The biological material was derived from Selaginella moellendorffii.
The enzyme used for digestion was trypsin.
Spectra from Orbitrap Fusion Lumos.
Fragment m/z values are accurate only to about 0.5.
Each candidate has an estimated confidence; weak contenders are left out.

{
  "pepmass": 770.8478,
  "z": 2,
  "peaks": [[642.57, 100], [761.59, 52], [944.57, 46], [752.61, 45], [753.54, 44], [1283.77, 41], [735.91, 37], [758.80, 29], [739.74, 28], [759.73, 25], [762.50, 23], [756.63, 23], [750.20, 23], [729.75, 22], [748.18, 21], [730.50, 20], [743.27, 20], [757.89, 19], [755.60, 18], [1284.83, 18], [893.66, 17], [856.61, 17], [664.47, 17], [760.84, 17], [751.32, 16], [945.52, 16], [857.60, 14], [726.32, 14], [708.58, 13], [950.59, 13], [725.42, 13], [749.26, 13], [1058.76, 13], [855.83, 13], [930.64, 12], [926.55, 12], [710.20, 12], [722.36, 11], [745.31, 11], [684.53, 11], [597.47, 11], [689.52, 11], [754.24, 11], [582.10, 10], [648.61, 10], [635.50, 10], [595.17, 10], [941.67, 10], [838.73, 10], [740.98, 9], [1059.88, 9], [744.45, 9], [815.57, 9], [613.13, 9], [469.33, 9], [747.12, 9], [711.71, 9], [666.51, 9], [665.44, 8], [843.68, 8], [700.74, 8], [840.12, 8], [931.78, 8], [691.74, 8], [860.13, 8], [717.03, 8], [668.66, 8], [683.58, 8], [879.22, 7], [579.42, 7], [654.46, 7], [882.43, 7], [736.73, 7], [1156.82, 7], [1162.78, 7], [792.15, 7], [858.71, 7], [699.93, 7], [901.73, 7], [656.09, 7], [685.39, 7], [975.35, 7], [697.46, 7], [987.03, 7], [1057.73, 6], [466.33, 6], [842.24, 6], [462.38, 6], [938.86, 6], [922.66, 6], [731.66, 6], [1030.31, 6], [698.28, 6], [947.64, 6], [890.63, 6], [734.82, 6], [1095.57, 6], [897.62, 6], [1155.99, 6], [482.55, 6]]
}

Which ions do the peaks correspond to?
ion	m/z
y6	684.53
y7 +M	815.57
y8 +E	944.57
y9 +I	1057.73
y11 +PE	1283.77
y11++	642.57
b6	726.32
b4-H2O	466.33
y5 or b5	597.47
b8-H2O or y8-H2O	926.55
prec-H2O++	761.59
y8 isotope	945.52
y11 isotope	1284.83

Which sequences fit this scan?
EQPEIEMSSEFSK (0.95)

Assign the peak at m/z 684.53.
m/z 684.53 is assigned as y6, that is, the last 6 residues (SSEFSK), charge 1+.

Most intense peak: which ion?
The signal at m/z 642.57 is annotated y11++: the last 11 residues (PEIEMSSEFSK), charge 2+.

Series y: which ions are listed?
y6, y7, y8, y9 and y11.

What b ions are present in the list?
b6.